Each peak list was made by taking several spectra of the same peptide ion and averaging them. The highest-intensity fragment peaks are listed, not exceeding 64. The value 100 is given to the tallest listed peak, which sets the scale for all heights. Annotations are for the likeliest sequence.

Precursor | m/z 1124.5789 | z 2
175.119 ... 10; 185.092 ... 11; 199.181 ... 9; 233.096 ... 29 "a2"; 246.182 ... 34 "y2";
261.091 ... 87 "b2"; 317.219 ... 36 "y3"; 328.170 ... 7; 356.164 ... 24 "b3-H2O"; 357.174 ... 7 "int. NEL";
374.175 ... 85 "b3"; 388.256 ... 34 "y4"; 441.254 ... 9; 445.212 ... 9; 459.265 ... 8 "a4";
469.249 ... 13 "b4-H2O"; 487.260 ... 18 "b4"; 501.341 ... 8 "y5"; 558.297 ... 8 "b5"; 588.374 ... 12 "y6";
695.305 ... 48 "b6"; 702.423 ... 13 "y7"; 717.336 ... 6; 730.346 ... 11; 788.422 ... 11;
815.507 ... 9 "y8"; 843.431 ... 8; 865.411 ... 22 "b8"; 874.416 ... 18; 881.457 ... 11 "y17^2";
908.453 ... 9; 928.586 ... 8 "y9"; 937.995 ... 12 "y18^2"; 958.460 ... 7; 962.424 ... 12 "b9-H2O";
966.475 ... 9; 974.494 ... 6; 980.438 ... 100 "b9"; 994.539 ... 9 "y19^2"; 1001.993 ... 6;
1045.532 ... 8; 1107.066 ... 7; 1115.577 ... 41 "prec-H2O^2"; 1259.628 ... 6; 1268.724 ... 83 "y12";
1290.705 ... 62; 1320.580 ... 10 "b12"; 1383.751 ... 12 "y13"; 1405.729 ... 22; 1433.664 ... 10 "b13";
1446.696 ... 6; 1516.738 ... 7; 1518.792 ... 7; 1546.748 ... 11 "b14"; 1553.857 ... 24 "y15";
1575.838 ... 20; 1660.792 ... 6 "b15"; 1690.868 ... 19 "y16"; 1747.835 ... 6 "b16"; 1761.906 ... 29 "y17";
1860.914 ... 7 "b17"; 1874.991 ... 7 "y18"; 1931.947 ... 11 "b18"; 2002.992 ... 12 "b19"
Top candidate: EMLIADGIDPNELLNSLAAVK plus a sodium ion in place of a proton (+21.982 Da), site not determined
Assignment confidence: very strong, 99%
From protein: DNA-binding protein H-NS (hns, P0ACF8)
Residues: 63-83

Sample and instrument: The sample under study is from Escherichia coli. Precursor fragmentation: HCD.